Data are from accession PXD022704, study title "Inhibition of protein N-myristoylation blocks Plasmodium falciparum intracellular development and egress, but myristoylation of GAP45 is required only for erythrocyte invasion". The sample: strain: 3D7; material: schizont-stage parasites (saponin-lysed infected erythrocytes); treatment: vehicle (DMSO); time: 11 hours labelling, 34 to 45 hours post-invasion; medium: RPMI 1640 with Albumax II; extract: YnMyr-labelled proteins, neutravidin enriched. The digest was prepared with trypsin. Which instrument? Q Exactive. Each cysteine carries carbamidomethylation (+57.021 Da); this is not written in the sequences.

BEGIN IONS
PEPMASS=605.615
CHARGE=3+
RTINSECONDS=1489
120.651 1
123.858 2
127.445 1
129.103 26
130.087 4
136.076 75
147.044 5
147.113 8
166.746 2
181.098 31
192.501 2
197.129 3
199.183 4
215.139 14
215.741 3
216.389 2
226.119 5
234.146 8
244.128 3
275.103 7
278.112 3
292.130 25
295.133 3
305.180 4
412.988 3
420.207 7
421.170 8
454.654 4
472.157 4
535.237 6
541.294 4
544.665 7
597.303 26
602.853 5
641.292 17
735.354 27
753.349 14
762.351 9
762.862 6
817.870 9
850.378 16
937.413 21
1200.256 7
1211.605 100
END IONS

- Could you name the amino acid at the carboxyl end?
  Lysine, written K.

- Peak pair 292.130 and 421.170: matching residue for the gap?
  A difference of 129.040 is observed; it matches glutamate (E), residue mass 129.043.

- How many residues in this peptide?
  Number of residues: 16.

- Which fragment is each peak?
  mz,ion
147.113,y1
234.146,y2
305.180,y3
420.207,y4
535.237,y5
735.354,y7
850.378,y8
937.413,y9
641.292,y12++
762.351,y14++
292.130,b2
421.170,b3
129.103,y1-H2O
130.087,y1-NH3
753.349,y14-H2O++
817.870,y15-NH3++
275.103,b2-NH3
197.129,internal IT-H2O
215.139,internal IT
244.128,internal DK
136.076,immonium Y

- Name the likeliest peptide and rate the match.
  YQEITDKSN(deam)TVDDASK (firm, 99%)